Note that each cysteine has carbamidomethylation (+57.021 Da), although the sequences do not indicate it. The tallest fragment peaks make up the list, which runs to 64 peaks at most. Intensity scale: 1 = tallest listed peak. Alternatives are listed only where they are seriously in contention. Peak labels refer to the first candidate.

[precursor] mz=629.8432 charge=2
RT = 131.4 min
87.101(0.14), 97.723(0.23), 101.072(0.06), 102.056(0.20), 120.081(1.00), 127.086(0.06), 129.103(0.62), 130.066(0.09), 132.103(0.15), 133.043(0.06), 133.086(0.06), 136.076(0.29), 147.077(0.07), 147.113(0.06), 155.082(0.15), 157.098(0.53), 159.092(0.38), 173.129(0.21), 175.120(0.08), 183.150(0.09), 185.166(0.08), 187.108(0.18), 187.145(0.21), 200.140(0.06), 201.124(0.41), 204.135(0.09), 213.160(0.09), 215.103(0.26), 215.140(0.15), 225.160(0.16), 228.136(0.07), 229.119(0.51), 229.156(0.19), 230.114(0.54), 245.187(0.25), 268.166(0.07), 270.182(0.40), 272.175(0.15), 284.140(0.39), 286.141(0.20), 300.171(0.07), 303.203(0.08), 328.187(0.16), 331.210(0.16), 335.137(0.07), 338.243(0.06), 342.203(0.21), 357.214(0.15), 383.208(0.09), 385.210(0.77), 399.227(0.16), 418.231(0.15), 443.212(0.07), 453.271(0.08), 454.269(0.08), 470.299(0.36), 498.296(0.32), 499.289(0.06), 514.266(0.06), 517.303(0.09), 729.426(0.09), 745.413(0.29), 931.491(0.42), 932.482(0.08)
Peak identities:
129.103 y1-H2O
147.113 y1
159.092 W immonium
187.108 a2
204.135 y2
215.103 b2
303.203 y3
328.187 b3
418.231 y4
499.289 y5-H2O
514.266 b4
517.303 y5
745.413 y7
931.491 y8
Putative IDs:
- VDIWDIVDVGK [99%]
Elemental formula: C58H91N13O18; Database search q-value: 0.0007; Protein's organism: Nematostella vectensis

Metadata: In terms of species, the sample is from Nematostella vectensis. Conditions of this sample: material: whole polyps (3 females pooled); strain: North Carolina population; treatment: control (20 °C, normal conditions). Proteolytic enzyme: trypsin. Peptides were fragmented with HCD and the spectra were recorded on Q Exactive.